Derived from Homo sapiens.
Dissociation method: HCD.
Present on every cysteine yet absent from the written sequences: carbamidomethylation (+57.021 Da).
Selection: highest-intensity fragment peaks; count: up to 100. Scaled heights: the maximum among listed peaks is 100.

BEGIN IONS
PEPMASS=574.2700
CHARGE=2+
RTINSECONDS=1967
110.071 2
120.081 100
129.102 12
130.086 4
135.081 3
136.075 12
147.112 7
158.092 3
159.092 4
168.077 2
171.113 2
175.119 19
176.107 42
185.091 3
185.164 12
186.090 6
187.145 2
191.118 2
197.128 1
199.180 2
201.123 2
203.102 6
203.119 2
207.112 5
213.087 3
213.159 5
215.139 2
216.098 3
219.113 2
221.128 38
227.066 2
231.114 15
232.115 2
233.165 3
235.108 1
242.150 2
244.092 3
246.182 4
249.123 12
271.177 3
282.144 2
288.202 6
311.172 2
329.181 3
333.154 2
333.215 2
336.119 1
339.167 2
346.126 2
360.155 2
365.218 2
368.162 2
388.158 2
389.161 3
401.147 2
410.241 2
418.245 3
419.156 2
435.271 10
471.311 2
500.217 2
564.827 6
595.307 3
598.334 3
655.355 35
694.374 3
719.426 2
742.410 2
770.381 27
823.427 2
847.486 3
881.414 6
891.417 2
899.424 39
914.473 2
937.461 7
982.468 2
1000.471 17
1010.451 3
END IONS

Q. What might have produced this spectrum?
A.
  FTEDGYFLR	probable

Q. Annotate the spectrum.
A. 120.08 (F immonium); 136.08 (Y immonium); 158.09 (y1-NH3); 175.12 (y1); 221.13 (a2); 231.11 (b2-H2O); 232.12 (b2-H2O isotope); 249.12 (b2); 271.18 (y2-NH3); 288.20 (y2); 336.12 (internal DGY); 346.13 (internal TED); 360.16 (b3-H2O); 368.16 (internal GYF); 418.25 (y3-NH3); 435.27 (y3); 598.33 (y4); 655.36 (y5); 770.38 (y6); 881.41 (y7-H2O); 899.42 (y7); 982.47 (y8-H2O); 1000.47 (y8)